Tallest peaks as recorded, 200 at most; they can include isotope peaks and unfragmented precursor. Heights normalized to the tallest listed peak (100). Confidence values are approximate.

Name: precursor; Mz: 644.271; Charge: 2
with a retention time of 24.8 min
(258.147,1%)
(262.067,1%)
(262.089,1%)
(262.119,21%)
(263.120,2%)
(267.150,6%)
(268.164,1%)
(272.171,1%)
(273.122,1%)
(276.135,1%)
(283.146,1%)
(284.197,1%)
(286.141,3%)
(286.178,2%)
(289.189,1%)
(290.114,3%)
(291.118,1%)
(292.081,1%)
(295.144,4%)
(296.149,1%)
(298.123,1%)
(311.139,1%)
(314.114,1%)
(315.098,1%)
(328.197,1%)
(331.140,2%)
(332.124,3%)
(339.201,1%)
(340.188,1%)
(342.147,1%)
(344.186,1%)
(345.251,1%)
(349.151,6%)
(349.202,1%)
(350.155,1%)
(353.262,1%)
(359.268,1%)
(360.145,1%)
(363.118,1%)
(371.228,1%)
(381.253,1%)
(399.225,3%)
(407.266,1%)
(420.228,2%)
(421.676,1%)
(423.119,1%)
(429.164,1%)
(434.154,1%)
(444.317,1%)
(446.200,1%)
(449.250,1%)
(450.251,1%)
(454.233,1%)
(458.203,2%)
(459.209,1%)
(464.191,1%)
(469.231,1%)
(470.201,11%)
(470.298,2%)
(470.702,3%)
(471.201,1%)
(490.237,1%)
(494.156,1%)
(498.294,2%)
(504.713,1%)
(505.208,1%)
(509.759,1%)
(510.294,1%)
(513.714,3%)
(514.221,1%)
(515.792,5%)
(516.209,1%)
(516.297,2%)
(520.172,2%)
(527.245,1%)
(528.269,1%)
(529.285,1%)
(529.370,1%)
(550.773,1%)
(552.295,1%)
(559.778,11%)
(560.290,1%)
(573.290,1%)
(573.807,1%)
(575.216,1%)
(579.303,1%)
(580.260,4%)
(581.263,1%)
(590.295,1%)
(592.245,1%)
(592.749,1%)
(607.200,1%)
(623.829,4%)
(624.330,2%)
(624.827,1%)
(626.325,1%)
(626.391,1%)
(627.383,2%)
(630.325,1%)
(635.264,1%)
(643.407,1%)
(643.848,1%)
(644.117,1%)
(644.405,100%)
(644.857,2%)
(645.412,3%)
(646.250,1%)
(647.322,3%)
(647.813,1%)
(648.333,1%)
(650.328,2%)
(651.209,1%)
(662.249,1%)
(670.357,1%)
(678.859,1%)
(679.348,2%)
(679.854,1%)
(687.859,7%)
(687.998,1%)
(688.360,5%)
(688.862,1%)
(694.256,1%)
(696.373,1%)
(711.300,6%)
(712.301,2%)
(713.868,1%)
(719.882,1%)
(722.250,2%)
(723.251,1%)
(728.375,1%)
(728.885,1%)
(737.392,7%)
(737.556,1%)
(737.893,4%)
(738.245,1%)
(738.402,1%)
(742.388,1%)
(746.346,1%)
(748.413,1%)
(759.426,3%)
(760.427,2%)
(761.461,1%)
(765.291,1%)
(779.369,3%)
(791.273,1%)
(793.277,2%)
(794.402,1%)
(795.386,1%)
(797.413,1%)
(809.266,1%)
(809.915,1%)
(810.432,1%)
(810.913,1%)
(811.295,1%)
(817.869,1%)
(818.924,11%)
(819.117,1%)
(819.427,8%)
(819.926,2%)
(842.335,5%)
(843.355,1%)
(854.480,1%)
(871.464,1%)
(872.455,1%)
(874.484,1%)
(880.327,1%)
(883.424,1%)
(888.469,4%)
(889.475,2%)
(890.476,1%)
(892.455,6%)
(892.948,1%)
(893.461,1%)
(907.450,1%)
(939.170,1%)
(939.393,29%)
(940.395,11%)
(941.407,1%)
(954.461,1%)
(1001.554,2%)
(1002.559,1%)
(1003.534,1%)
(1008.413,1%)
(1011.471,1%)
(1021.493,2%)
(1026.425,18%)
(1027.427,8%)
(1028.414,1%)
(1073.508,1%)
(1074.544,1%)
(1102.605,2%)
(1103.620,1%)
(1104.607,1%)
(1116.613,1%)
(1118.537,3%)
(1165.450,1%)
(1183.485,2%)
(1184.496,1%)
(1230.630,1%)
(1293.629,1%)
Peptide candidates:
#1 NFSPMMC[Carbamidomethyl]MAAK | 0.99
Modifications: carbamidomethylation on C7
Chemical formula: C53H86N14O15S4
Calculated mass: 1286.5280 Da
Bonds covered: 7 of 10
Species: Myxococcus xanthus
Observed mass: 1286.527 Da
Residues whose order the peaks leave open: N1-F2, A9-K11
Peak assignments:
y8: 939.393
b2: 262.119
y9: 1026.425
y8 iso1: 940.395
y8^2+: 470.201
y9 iso1: 1027.427
y6: 711.300
b3: 349.151
y7: 842.335
y5: 580.260
y8^2+ iso1: 470.702
y9^2+: 513.714
b3-17: 332.124
internal PMMC[Carbamidomethyl]MA: 722.250
b2 iso1: 263.120
y4: 420.228
b3-18: 331.140
y6 iso1: 712.301
internal PMMC[Carbamidomethyl]: 520.172
y3: 289.189
internal PMMC[Carbamidomethyl]M: 651.209
y9-18^2+: 504.713
internal C[Carbamidomethyl]MA: 363.118
internal MMC[Carbamidomethyl]: 423.119
internal MC[Carbamidomethyl]: 292.081
b3 iso1: 350.155
internal C[Carbamidomethyl]MAA: 434.154
y9^2+ iso1: 514.221
y8^2+ iso2: 471.201
internal PMMC[Carbamidomethyl]MA iso1: 723.251
y5 iso1: 581.263
y9-18: 1008.413
internal MC[Carbamidomethyl]MA: 494.156
precursor-18^2+: 635.264
y7^2+: 421.676
b4: 446.200

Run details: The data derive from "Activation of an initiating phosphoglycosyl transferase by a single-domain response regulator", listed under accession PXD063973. Species sampled: Myxococcus xanthus DK 1622. Sample details: strain: DK1622 background; material: cells. Proteins were proteolysed with trypsin. Fragmentation: HCD; instrument: Orbitrap Exploris 480.